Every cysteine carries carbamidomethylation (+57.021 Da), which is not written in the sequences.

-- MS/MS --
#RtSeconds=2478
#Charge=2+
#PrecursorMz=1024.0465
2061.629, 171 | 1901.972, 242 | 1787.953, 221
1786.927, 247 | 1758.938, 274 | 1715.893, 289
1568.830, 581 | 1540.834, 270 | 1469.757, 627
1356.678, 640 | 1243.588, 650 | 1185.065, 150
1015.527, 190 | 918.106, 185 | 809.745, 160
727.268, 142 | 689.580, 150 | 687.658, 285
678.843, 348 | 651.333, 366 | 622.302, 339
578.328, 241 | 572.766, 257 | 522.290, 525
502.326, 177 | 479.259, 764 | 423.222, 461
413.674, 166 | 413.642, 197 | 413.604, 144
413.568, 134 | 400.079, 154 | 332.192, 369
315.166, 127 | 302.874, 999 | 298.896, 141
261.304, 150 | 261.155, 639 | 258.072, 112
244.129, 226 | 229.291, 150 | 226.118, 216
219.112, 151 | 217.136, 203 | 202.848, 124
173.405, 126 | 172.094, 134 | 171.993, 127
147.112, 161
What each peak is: 147.112 -> y1 | 261.155 -> y2 | 332.192 -> y3 | 479.259 -> y4 | 578.328 -> y5 | 572.766 -> b10²⁺ | 1243.588 -> b11 | 622.302 -> b11²⁺ | 1356.678 -> b12 | 678.843 -> b12²⁺ | 1469.757 -> b13 | 1568.830 -> b14 | 1715.893 -> b15 | 1786.927 -> b16 | 244.129 -> y2-NH3 | 315.166 -> y3-NH3 | 217.136 -> a2 | 1540.834 -> a14 | 1758.938 -> a16 | 1015.527 -> precursor-NH3²⁺ | 219.112 -> internal FA
Match: MLAEDELRDAVLLVFANK
Confidence in the match: strong, 90%
PTMs: none | Monoisotopic mass: 2046.0820 Da | Matched intensity: 55% | Bonds covered: 8 of 17 | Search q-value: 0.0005 | Stretches of unproven order: M1-A10

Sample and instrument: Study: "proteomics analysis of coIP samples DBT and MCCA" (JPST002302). Taxon: Mus musculus. Sample conditions: treatment: anti-DBT antibody pull-down. Protease for the digest: trypsin. Run on Q Exactive, fragmented with HCD.